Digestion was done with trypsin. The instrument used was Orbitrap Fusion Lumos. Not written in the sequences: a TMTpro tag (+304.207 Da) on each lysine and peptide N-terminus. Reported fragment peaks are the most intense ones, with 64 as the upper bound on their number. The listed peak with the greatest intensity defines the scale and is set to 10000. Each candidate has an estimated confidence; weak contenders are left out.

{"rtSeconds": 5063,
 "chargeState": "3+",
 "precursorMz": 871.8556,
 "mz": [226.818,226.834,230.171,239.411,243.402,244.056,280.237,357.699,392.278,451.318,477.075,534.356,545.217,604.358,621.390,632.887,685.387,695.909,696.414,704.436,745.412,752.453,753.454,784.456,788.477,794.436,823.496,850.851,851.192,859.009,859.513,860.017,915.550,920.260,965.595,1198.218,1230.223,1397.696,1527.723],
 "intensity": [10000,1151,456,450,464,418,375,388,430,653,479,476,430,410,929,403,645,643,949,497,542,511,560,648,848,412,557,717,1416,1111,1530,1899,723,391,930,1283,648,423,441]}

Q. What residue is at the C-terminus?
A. Lysine (K).

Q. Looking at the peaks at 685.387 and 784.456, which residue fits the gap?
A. The peaks are 99.069 apart, matching valine (V) with residue mass 99.068.

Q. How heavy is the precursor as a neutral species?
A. 2612.545 Da, obtained as 3 × (m/z − 1.00728).

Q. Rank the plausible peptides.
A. GELKPEQLAAALVSM[Oxidation]K
Match confidence: 0.99

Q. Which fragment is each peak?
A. 860.017 is b11^2+ 13C2; 859.513 is b11^2+ 13C; 859.009 is b11^2+; 696.414 is b7^2+ 13C; 621.390 is y3-64; 915.550 is b12^2+; 451.318 is y1; 784.456 is y4; 685.387 is y3; 695.909 is b7^2+; 823.496 is b10^2+; 752.453 is b8^2+; 534.356 is y2-64; 604.358 is b3

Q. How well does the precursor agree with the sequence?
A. Since the calculated m/z is 871.8537, the error works out to +2.2 ppm.